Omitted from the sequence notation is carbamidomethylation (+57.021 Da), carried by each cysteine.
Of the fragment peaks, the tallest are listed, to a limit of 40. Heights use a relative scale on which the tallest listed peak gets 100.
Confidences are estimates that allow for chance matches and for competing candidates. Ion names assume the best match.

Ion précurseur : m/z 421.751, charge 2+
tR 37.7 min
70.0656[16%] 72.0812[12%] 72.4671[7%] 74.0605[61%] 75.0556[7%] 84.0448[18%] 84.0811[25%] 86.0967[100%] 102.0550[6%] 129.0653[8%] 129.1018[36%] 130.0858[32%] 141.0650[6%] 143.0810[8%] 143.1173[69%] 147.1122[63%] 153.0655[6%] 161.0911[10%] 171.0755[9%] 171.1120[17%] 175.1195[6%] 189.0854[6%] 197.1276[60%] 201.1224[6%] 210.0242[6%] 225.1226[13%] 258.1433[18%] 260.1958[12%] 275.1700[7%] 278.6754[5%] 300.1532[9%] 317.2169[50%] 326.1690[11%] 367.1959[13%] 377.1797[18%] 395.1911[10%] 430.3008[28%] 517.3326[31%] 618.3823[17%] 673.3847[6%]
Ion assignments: 147.1122 [y1], 258.1433 [b2], 129.1018 [y1-H2O], 130.0858 [y1-NH3], 102.0550 [a1], 326.1690 [int(LDP)], 70.0656 [immonium P], 84.0448 [immonium E-H2O], 84.0811 [immonium K-NH3], 86.0967 [immonium L/I]
Rank 1: EKILDPK 0.65; or something else 0.35

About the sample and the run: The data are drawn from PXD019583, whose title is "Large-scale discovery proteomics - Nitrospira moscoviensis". The sample derives from Nitrospira moscoviensis. Recorded for this sample: run type: fraction series; strain: M-1; genome: NZ_CP011801.1; material: cells; medium: NOB mineral salts medium with nitrite; setting: membrane bioreactor, steady state; extract: soluble protein fraction, high pH reversed-phase fractionated; fraction: high pH fraction 3. Protease for the digest: trypsin. Acquisition instrument: Q Exactive.